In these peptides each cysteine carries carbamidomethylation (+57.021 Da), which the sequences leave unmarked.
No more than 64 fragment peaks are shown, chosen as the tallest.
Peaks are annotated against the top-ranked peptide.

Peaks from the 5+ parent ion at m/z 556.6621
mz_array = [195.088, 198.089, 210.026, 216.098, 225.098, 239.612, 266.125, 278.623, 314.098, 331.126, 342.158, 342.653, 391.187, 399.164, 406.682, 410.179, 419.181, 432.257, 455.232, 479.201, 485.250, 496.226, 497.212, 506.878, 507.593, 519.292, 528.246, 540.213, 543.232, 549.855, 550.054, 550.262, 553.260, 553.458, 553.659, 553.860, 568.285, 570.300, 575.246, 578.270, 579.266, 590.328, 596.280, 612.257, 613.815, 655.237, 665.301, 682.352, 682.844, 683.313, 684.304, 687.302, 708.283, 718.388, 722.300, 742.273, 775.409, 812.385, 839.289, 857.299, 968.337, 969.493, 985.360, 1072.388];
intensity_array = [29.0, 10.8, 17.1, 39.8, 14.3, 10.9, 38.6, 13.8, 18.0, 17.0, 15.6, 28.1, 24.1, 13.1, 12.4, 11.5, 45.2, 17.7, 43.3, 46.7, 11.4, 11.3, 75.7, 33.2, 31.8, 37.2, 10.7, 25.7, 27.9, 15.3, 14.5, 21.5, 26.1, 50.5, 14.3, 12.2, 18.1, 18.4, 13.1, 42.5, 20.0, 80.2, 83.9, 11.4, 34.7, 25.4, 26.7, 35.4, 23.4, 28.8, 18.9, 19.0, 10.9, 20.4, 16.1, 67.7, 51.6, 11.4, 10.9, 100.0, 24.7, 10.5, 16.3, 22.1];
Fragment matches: y4 = 432.257 | y5 = 519.292 | y6 = 590.328 | y7 = 718.388 | y8 = 775.409 | y10 = 969.493 | y10(2+) = 485.250 | y12(2+) = 570.300 | y13(2+) = 613.815 | y14(2+) = 682.352 | y14(3+) = 455.232 | y15(3+) = 507.593 | b2 = 195.088 | b4 = 419.181 | b5(2+) = 278.623 | b6 = 684.304 | b6(2+) = 342.653 | b7(2+) = 406.682 | b10(2+) = 543.232 | a4 = 391.187 | precursor-NH3(5+) = 553.260 | precursor-NH3(5+)+i = 553.458 | precursor-NH3(5+)+2i = 553.659 | precursor-NH3(5+)+3i = 553.860
Likeliest peptide: HGSHHQQSADSSR[+0.9840]HSGIGHGQASSAVR
Match probability: 0.90
Also possible: HGSHHQQSADSSRHSGIGHGQASSAVR with an M+1 precursor (0.10)
Chemical formula: C110H171N45O41 | Calculated monoisotopic mass: 2778.2679 Da | Precursor error: +2.2 ppm | Share of listed intensity explained: 40% | Cleavages seen: 16 of 26 | Taxon: Homo sapiens | Residues whose order the peaks leave open: H1-G2, S3-H4, S8-D10, G16-I17, G18-H19, S24-R27

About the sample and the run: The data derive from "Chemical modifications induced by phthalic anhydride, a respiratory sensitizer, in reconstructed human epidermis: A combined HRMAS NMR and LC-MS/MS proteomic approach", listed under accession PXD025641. The biological material was derived from Homo sapiens. The sample: material: reconstructed human epidermis; treatment: phthalic anhydride (13C). Digest: trypsin. MS/MS acquired on Q Exactive HF.